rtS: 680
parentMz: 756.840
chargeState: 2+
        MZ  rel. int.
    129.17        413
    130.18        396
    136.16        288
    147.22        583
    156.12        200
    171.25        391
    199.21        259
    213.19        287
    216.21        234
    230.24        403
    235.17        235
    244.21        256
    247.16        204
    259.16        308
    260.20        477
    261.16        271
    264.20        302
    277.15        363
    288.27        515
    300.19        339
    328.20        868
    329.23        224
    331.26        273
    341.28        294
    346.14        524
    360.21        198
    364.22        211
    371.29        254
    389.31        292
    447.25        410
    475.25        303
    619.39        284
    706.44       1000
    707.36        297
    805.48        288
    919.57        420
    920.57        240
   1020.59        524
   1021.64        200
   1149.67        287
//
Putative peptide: ESM[+15.9949]ETNVSTEEIK (99%)
Theoretical neutral mass: 1511.6661 Da
Explained intensity: 49%
Bond coverage: 9 of 12
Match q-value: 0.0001
Protein: Titin (LOC724192, A0A7M7FXL2)
Organism: Apis mellifera
Observed mass: 1511.665 Da
Assigned peaks: y_1-H2O = 129.17, y_1 = 147.22, b_2-H2O = 199.21, y_2 = 260.20, b_3-H2O = 346.14, b_3 = 364.22, y_3-H2O = 371.29, y_3 = 389.31, b_4-H2O = 475.25, y_5 = 619.39, y_6 = 706.44, y_6 M+1 = 707.36, y_7 = 805.48, y_8 = 919.57, y_8 M+1 = 920.57, y_9 = 1020.59, y_9 M+1 = 1021.64, y_10 = 1149.67

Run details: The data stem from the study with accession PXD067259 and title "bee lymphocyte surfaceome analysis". The origin of the sample is Apis mellifera. Sample details: material: hemocytes; extract: cell-surface tryptic shaving peptides. Proteins were proteolysed with trypsin. Instrument: Orbitrap Exploris 240, HCD. Fragments were measured at unit resolution, so match them within 0.5 m/z.